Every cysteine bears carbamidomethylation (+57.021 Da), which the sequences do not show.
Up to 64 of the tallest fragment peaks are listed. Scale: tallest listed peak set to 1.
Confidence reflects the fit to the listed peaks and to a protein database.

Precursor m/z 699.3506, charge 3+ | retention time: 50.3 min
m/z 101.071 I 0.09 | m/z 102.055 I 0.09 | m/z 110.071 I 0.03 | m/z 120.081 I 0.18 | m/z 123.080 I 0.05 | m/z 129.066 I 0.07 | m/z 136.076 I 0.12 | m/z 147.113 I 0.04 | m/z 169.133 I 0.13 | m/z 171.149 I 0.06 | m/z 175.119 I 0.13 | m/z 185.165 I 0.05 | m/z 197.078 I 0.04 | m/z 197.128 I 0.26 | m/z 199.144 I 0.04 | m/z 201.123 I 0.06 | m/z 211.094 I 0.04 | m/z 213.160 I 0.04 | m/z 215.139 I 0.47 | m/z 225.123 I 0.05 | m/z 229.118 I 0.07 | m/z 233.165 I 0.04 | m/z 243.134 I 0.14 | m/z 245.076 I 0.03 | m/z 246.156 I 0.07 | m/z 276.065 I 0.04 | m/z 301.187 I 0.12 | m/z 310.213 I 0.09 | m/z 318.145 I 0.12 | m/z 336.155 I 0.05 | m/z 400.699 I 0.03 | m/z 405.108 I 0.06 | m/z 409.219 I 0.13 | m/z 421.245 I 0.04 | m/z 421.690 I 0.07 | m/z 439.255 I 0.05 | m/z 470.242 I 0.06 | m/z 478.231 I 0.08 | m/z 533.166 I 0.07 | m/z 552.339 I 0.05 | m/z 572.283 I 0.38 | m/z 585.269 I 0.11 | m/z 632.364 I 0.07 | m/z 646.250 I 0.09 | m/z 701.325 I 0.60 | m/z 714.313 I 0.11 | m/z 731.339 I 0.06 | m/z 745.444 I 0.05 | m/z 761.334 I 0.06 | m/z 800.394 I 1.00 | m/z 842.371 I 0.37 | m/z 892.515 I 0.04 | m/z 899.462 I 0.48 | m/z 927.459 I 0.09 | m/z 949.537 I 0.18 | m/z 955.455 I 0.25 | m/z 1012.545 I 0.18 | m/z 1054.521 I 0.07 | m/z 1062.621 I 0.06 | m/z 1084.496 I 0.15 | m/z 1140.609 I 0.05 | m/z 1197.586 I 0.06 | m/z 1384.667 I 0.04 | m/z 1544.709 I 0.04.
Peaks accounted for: imm Q 101.071, a1 102.055, imm Y 136.076, internal PV-CO 169.133, internal VV-CO 171.149, y1 175.119, internal VI-CO 185.165, internal PV 197.128, internal VV 199.144, internal VE-CO 201.123, internal VI 213.160, a2 215.139, b2-H2O 225.123, internal VE 229.118, b2 243.134, internal DE 245.076, y2 246.156, internal CD 276.065, internal IPV 310.213, y6 2+ 400.699, internal CDE 405.108, y3 409.219, b4-H2O 421.245, b4 439.255, internal PVIC 470.242, internal CDEQ 533.166, b5 552.339, y4 572.283, internal PVICD 585.269, y5 701.325, internal PVICDE 714.313, y6 800.394, y7 899.462, y15 2+ 927.459, y8 1012.545, b9 1084.496, y9 1140.609, b10 1197.586, y11 1384.667, y12 1544.709
Hits:
  EIPVICDEQLVVEYYAR: 99%
Intensity explained: 72%; Bonds covered: 13 of 16; From protein: Small ribosomal subunit protein uS4 (rpsD, A0A2A2UBY9); Taxon: Streptomyces albidoflavus; Neutral mass: 2095.030 Da; Stretches of unproven order: E1-I2, P3-V4, D7-E8

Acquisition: Digestion: trypsin. Instrument: Orbitrap Exploris 480; fragmentation: HCD.